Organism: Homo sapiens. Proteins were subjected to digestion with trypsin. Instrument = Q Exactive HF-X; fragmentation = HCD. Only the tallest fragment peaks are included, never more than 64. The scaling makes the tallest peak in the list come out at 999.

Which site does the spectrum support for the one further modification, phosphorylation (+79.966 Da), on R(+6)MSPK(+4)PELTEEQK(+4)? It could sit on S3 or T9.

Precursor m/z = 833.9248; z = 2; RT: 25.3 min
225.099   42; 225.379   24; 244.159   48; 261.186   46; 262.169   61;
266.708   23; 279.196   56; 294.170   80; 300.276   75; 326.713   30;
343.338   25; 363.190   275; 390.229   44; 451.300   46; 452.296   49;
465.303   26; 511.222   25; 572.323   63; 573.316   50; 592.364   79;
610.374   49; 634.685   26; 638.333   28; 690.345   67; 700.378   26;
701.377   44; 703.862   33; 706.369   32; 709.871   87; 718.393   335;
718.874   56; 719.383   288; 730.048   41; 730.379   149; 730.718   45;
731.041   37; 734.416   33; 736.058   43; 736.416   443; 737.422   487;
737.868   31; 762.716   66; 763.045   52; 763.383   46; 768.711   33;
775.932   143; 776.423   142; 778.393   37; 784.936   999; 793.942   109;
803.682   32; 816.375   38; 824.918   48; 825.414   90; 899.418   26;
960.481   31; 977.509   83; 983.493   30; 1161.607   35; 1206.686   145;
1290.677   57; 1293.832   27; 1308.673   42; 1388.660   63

The fragment evidence, b5 at 690.345, y8 at 977.509 and y10 at 1206.686, agrees with S3 but not with T9. The answer is S3, corresponding to R(+6)MS(ph)PK(+4)PELTEEQK(+4).

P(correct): 0.99
Ions assigned:
279.196	y2
638.333	y5
977.509	y8
1206.686	y10
294.170	b2
690.345	b5
1388.660	b11
261.186	y2-H2O
262.169	y2-NH3
390.229	y3-H2O
960.481	y8-NH3
363.190	b3-H3PO4
592.364	b5-H3PO4
899.418	b7-NH3
1290.677	b11-H3PO4
709.871	b12-H3PO4^2
784.936	precursor-H3PO4^2
824.918	precursor-H2O^2
825.414	precursor-NH3^2